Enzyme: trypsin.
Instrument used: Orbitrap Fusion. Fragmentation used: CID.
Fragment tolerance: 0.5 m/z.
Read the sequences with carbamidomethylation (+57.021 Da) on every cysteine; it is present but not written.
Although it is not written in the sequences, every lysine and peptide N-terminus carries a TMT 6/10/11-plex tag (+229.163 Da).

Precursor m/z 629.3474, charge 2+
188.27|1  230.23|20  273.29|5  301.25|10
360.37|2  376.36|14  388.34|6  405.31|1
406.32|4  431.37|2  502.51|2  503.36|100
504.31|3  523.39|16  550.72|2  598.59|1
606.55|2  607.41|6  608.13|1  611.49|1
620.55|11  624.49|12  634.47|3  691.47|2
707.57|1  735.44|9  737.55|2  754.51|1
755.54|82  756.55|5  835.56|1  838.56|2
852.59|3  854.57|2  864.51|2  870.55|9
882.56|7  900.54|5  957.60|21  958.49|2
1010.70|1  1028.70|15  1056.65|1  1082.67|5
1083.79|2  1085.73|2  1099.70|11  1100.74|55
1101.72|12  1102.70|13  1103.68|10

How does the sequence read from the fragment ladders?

The precursor sits at m/z 629.3474 with charge 2+, so the neutral mass is 1256.680 Da.

The y ions, taken from the C-terminus, build up from water plus a proton (19.018):
y1 376.36: +357.34 = K(+229.16)
y2 523.39: +147.03 = F
y3 624.49: +101.10 = T
y4 755.54: +131.05 = M
y5 870.55: +115.01 = D
y6 957.60: +87.05 = S
What is left from the last y ion to MH+: 300.09 = A with the terminal +229.16

b ions: N-terminus first, starting mass one proton (1.007):
b1 301.25: +300.24 = A with the terminal +229.16
b2 388.34: +87.09 = S
b3 503.36: +115.02 = D
b4 634.47: +131.11 = M
b5 735.44: +100.97 = T
b6 882.56: +147.12 = F
What is left from the last b ion to MH+ less water: 357.12 = K(+229.16)

The peptide ASDMTFK is the match, with a theoretical mass of 1256.684 Da.

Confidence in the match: 99%
Labelled peaks: 376.36 y1, 523.39 y2, 624.49 y3, 755.54 y4, 870.55 y5, 957.60 y6, 301.25 b1, 388.34 b2, 503.36 b3, 634.47 b4, 735.44 b5, 882.56 b6, 607.41 y3-NH3, 737.55 y4-H2O, 852.59 y5-H2O, 864.51 b6-H2O, 273.29 a1, 360.37 a2, 854.57 a6, 620.55 precursor-H2O++, 504.31 b3 13C, 756.55 y4 13C, 958.49 y6 13C